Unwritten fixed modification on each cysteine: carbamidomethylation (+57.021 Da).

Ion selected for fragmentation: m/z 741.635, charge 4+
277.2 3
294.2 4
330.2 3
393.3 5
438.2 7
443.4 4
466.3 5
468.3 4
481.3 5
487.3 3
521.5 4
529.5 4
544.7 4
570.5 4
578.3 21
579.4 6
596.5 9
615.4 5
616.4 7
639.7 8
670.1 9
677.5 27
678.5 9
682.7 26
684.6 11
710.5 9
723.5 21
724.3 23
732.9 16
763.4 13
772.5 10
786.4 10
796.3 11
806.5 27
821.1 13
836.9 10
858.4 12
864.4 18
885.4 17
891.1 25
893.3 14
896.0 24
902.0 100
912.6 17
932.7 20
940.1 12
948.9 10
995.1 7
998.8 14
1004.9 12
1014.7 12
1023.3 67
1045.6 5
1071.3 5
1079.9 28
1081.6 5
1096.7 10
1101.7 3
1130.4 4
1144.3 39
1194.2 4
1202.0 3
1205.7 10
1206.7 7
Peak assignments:
ion	m/z
y2-NH3	277.2
y2	294.2
y3	393.3
y4	521.5
y5	578.3
y5 isotope	579.4
y6	677.5
y6 isotope	678.5
b20+++	682.7
b22+++	763.4
b23+++ or y23-H2O+++	796.3
y7	806.5
b16++	821.1
y25+++	864.4
b26+++	891.1
y26+++	902.0
b8-H2O	912.6
b20++	1023.3
b21++	1079.9
b22++	1144.3
Peptide: FILEGEKLSDGSGVAHFAEGIEVGQVFK
ID confidence: 0.99
Other candidates: none found
Molecular formula: C135H207N33O42 | Calculated mass: 2962.5076 Da | Bonds covered: 10 of 27 | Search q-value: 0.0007 | From protein: Proline--tRNA ligase (proS, A6QGG3) | Residues: 385-412 | Protein's organism: Staphylococcus aureus

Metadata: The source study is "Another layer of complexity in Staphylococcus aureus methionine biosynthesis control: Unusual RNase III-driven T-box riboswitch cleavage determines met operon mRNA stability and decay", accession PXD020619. Species sampled: Staphylococcus aureus subsp. aureus str. Newman. Sample conditions: strain: Newman; material: cells; medium: chemically defined medium without methionine; treatment: methionine addition after methionine deprivation; dose: 10 mM methionine. Proteolysis: trypsin. Fragments were measured at unit resolution, so match them within 0.5 m/z.